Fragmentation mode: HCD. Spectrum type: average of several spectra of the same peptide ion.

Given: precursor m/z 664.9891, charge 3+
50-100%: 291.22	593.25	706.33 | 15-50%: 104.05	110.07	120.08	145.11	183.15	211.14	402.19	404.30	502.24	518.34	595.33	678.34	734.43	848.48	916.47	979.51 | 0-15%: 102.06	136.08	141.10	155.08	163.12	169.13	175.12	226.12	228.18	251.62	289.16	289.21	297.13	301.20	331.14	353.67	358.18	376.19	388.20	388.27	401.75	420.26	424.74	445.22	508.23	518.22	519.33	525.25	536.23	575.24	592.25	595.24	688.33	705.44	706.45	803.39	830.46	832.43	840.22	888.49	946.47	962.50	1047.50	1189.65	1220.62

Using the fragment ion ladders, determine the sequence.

The neutral mass calculated from the precursor m/z 664.9891 and charge 3+ is 1991.945 Da.

y ladder from the C-terminus, baseline water + proton = 19.018:
y1 291.22: +272.20 = K(+144.10)
y2 404.30: +113.08 = L/I
y3 518.34: +114.04 = N
The last y ion falls 1474.61 short of MH+, which corresponds to an unassigned stretch

In the b series, reading runs from the N-terminus and begins at a proton (1.007):
b2 289.16: +288.15 = a gap that could be G + S, after taking off the terminal +144.10
b3 376.19: +87.03 = S
b ion 536.23: +160.04 = a gap that could be C + G
b ion 593.25: +57.02 = G
b ion 706.33: +113.08 = L/I
b ion 803.39: +97.06 = P
b ion 916.47: +113.08 = L/I
b ion 1047.50: +131.03 = M

From b 1047.50, y 518.34 and the neutral mass: 428.12 = an unassigned stretch

Partial sequence: (288.15 Da)S(160.04 Da)GLPLM(428.12 Da)NLK(itraq4). L stands for leucine or isoleucine, which have the same mass.

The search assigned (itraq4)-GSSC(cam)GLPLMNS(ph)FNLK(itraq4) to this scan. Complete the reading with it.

- (itraq4)-GS: calculated 288.156, observed 288.15
- C(cam): calculated 160.031, observed 160.04
- NS(ph)F: calculated 428.110, observed 428.12
The whole peptide comes to 1991.945 Da, against 1991.945 measured.

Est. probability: 0.99
Marked peaks: 593.25 = b5, 706.33 = b6, 291.22 = y1, 678.34 = a6, 404.30 = y2, 183.15 = int(LP-CO), 120.08 = imm. F, 848.48 = y6-H3PO4, 211.14 = int(LP), 518.34 = y3, 979.51 = y7-H3PO4, 916.47 = b8, 734.43 = y5-H3PO4, 104.05 = imm. M, 145.11 = intact tag, 595.33 = y9-H3PO4^2+, 536.23 = b4, 376.19 = b3, 508.23 = a4, 803.39 = b7, 358.18 = b3-H2O, 688.33 = b6-H2O, 424.74 = y6-H3PO4^2+, 1189.65 = y9-H3PO4, 331.14 = int(C(cam)GL), 289.16 = b2, 888.49 = a8, 518.22 = b4-H2O, 575.24 = b5-H2O, 1047.50 = b9